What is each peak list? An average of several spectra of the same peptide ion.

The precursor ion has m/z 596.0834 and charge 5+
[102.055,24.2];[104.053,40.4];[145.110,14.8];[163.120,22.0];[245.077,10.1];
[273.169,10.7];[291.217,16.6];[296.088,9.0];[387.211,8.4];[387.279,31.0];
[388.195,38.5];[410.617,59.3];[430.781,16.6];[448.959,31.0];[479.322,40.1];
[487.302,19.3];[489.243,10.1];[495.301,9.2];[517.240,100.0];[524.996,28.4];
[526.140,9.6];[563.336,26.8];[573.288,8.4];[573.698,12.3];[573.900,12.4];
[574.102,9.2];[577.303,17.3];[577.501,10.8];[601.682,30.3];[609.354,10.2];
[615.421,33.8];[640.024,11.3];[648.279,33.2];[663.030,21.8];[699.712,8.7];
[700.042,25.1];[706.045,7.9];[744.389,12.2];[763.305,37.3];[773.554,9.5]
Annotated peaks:
291.217 → y1+
773.554 → y4+
387.279 → y4++
479.322 → y6++
615.421 → y7++
410.617 → y7+++
448.959 → y8+++
487.302 → y9+++
524.996 → y10+++
563.336 → y11+++
601.682 → y12+++
640.024 → y13+++
273.169 → b1+
388.195 → b2+
517.240 → b3+
648.279 → b4+
763.305 → b5+
489.243 → a3+
245.077 → int(DE)
102.055 → immonium E
104.053 → immonium M
145.110 → cleaved tag
Assignment: (+144.10)-QDEMDES(+79.97)DDDLDDK(+144.10)PSPIK(+144.10)K(+144.10)
Est. probability: 95%
Could also be: (+144.10)-QDEMDESDDDLDDK(+144.10)PS(+79.97)PIK(+144.10)K(+144.10) [5%]
Same sequence; the site is what is uncertain.
Calculated mass: 2975.3806 Da | Source protein: Arf-GAP with SH3 domain, ANK repeat and PH domain-containing protein 1 (Asap1, Q9QWY8) | Protein positions: 726-745 | Organism: Mus musculus

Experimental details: The sample was taken from Mus musculus. Peptides were fragmented with HCD.